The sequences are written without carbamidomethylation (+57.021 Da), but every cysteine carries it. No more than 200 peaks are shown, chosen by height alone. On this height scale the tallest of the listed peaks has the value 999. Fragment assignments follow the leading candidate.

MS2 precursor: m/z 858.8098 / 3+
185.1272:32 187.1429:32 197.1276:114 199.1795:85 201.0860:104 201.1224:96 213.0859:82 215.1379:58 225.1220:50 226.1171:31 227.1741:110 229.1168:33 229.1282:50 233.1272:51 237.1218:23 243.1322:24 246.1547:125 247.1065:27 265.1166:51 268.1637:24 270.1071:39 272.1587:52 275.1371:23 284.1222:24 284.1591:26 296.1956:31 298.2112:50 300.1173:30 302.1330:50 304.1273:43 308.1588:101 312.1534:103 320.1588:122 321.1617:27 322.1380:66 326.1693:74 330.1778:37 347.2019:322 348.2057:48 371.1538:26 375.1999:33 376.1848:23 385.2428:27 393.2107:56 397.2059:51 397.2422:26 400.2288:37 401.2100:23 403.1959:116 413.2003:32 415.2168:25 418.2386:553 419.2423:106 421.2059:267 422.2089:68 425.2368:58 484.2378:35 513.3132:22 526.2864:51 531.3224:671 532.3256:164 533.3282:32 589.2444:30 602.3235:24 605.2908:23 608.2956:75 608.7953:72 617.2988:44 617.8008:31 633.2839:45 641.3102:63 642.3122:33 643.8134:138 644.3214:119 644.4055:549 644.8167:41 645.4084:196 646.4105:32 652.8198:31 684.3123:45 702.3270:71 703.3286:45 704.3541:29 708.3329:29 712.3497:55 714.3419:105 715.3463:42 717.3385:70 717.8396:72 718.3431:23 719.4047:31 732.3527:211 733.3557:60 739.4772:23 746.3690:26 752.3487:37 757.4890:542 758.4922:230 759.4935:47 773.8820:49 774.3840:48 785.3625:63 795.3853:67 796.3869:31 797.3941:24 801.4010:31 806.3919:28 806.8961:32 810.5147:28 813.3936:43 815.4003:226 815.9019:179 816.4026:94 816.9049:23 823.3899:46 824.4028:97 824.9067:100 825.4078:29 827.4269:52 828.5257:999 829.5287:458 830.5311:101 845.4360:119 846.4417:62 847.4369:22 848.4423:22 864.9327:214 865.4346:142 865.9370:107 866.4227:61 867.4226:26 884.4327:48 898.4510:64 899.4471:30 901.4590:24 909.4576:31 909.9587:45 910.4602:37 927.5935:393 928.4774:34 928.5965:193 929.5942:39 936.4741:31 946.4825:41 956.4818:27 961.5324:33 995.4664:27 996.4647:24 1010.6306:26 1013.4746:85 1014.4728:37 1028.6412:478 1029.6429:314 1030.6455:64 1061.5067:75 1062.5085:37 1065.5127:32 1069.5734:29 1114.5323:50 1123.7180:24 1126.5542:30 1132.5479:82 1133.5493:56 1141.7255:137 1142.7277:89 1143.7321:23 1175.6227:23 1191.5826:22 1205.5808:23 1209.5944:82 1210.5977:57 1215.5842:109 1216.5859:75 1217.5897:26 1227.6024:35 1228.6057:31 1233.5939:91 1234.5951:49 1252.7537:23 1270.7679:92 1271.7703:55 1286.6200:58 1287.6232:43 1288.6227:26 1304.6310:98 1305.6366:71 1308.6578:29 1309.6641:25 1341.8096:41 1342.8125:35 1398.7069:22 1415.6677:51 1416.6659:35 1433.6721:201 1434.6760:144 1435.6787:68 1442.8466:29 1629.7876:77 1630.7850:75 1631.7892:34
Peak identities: 246.1547: y2, 347.2019: y3, 418.2386: y4, 531.3224: y5, 644.4055: y6, 757.4890: y7, 828.5257: y8, 927.5935: y9, 1028.6412: y10, 1141.7255: y11, 1270.7679: y12, 1341.8096: y13, 1442.8466: y14, 320.1588: b3, 421.2059: b4, 633.2839: b6, 732.3527: b7, 845.4360: b8, 946.4825: b9, 1061.5067: b10, 1132.5479: b11, 1233.5939: b12, 1304.6310: b13, 1433.6721: b14, 229.1282: y2-17, 330.1778: y3-17, 400.2288: y4-18, 401.2100: y4-17, 513.3132: y5-18, 739.4772: y7-18, 810.5147: y8-18, 1010.6306: y10-18, 1123.7180: y11-18, 1252.7537: y12-18, 403.1959: b4-18, 714.3419: b7-18, 827.4269: b8-18, 928.4774: b9-18, 1114.5323: b11-18, 1215.5842: b12-18, 1286.6200: b13-18, 1415.6677: b14-18, 1629.7876: b16-18, 393.2107: a4, 605.2908: a6, 704.3541: a7, 185.1272: internal AL, 187.1429: internal LT-28, 197.1276: internal LT-18, 199.1795: internal LL-28, 201.0860: internal AE, 201.1224: internal TV, 213.0859: internal PD, 215.1379: internal LT, 225.1220: internal EL-18, 227.1741: internal LL, 237.1218: internal YT-28, 243.1322: internal EL, 247.1065: internal YT-18, 265.1166: internal YT, 272.1587: internal TVA, 284.1222: internal TAE-18, 298.2112: internal ALL, 302.1330: internal TAE, 304.1273: internal GYT-18, 312.1534: internal PDV, 322.1380: internal GYT, 385.2428: internal LTVA, 413.2003: internal TPDV, 415.2168: internal TAEL, 425.2368: internal PDVL, 526.2864: internal PDVLT, 641.3102: internal PDVLTD, 321.1617: b3 M+1, 348.2057: y3 M+1, 419.2423: y4 M+1, 422.2089: b4 M+1, 532.3256: y5 M+1, 533.3282: y5 M+2, 642.3122: internal PDVLTD M+1, 645.4084: y6 M+1, 646.4105: y6 M+2, 715.3463: b7-18 M+1, 733.3557: b7 M+1, 758.4922: y7 M+1, 759.4935: y7 M+2, 829.5287: y8 M+1, 830.5311: y8 M+2, 846.4417: b8 M+1, 928.5965: y9 M+1, 929.5942: y9 M+2, 1029.6429: y10 M+1, 1030.6455: y10 M+2, 1062.5085: b10 M+1, 1133.5493: b11 M+1, 1142.7277: y11 M+1, 1143.7321: y11 M+2, 1216.5859: b12-18 M+1, 1217.5897: b12-18 M+2, 1234.5951: b12 M+1, 1271.7703: y12 M+1, 1287.6232: b13-18 M+1, 1288.6227: b13-18 M+2, 1305.6366: b13 M+1, 1342.8125: y13 M+1, 1416.6659: b14-18 M+1, 1434.6760: b14 M+1, 1435.6787: b14 M+2, 1630.7850: b16-18 M+1, 1631.7892: b16-18 M+2
Assignment: VGYTPDVLTDATAELTVALLLATAR (confidence 99%)
Modified residues: none | Calculated mass: 2573.3952 Da | Backbone bonds with an ion: 20 of 24 | Protein match: Glyoxylate reductase/hydroxypyruvate reductase (GRHPR, A0A671WYR7) | Order not shown by the fragments: V1-Y3, P5-D6, A24-R25

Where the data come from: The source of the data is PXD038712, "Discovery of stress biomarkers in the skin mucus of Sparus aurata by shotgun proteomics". Taxon: Sparus aurata. Recorded for this sample: material: skin mucus; treatment: hypoxia. For digestion, trypsin was used. The mass spectrometer was Q Exactive.